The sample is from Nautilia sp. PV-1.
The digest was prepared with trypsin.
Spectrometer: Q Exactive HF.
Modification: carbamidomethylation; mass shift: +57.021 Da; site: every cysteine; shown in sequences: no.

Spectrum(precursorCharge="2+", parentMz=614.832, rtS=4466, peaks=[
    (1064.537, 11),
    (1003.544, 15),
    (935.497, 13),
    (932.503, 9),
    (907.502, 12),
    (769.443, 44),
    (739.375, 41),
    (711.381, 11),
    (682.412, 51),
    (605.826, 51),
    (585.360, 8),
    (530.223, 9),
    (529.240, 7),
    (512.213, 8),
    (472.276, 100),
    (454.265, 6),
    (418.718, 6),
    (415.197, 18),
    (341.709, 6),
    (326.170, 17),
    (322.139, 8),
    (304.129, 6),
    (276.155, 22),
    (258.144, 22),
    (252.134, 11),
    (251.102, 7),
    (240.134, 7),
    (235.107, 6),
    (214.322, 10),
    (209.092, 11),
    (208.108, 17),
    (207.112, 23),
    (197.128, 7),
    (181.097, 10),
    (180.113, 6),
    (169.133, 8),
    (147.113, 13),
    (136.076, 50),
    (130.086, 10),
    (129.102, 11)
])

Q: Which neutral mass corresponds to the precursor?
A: That works out to 1227.649 Da: (m/z − 1.00728) × 2.

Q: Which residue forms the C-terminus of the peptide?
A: Lysine, symbol K.

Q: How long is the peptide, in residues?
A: The peptide has 11 residues.

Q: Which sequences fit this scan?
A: QPAYSPLPVEK 99%

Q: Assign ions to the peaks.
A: [(472.276, "y4"), (605.826, "precursor-H2O 2+"), (682.412, "y6"), (136.076, "imm. Y"), (769.443, "y7"), (739.375, "b7-H2O"), (207.112, "internal AY-CO"), (276.155, "y2"), (258.144, "y2-H2O"), (208.108, "b2-H2O"), (326.170, "internal PVE"), (1003.544, "y9"), (935.497, "b9-H2O"), (147.113, "y1"), (209.092, "b2-NH3"), (1064.537, "b10-H2O"), (129.102, "y1-H2O"), (130.086, "y1-NH3"), (932.503, "y8"), (530.223, "b5-NH3"), (585.360, "y5"), (322.139, "internal AYS"), (169.133, "internal PV-CO"), (197.128, "internal PV"), (529.240, "b5-H2O"), (251.102, "internal YS"), (235.107, "internal AY"), (454.265, "y4-H2O"), (341.709, "y6 2+"), (304.129, "internal AYS-H2O")]

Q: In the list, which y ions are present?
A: y1, y2, y4, y5, y6, y7, y8 and y9.

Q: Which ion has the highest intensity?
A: The peak at m/z 472.276 belongs to y4, i.e. the last 4 residues (PVEK), charge 1+.

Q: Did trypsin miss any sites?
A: None were missed.

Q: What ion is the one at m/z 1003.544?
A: m/z 1003.544 is labelled y9, which refers to the last 9 residues (AYSPLPVEK), charge 1+.